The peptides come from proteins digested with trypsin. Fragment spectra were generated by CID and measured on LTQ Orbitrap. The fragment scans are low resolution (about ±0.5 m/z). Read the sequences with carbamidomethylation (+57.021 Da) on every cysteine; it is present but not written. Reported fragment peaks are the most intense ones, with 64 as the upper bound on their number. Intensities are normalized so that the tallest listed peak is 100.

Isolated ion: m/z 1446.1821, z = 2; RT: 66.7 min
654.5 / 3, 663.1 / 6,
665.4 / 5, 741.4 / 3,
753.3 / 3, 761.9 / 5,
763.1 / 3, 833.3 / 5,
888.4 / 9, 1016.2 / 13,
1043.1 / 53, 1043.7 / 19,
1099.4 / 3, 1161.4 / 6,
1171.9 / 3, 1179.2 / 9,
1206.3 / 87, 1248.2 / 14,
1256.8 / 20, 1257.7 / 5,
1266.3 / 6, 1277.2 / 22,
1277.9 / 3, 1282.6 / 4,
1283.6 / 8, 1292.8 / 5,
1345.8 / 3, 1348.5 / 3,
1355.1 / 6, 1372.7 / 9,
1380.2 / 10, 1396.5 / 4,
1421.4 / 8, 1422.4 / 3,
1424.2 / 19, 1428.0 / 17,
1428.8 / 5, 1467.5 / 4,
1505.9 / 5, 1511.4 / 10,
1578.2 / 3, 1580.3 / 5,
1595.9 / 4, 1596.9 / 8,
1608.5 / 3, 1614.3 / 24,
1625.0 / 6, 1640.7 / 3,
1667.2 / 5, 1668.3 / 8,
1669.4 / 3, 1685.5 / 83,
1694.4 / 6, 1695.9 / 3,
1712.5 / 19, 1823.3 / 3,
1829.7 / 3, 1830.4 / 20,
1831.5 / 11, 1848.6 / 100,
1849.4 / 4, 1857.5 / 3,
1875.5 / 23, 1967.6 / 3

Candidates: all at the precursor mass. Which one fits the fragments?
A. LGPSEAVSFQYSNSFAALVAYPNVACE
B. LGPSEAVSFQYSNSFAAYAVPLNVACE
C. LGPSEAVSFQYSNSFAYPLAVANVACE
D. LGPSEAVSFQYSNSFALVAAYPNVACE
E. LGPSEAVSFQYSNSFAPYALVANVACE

Answer: C

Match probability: 99%
Peaks accounted for:
* 663.1 = y6
* 761.9 = y7
* 888.4 = b9
* 1016.2 = b10
* 1043.1 = y10
* 1161.4 = b11-H2O
* 1179.2 = b11
* 1206.3 = y11
* 1248.2 = b12-H2O
* 1266.3 = b12
* 1277.2 = y12
* 1380.2 = b13
* 1424.2 = y13
* 1467.5 = b14
* 1511.4 = y14
* 1608.5 = y15-NH3
* 1614.3 = b15
* 1668.3 = b16-NH3
* 1669.4 = b16-NH3 iso1
* 1685.5 = b16
* 1694.4 = y16-H2O
* 1712.5 = y16
* 1830.4 = b17-H2O
* 1848.6 = b17
* 1849.4 = b17 iso1
* 1857.5 = y17-H2O
* 1875.5 = y17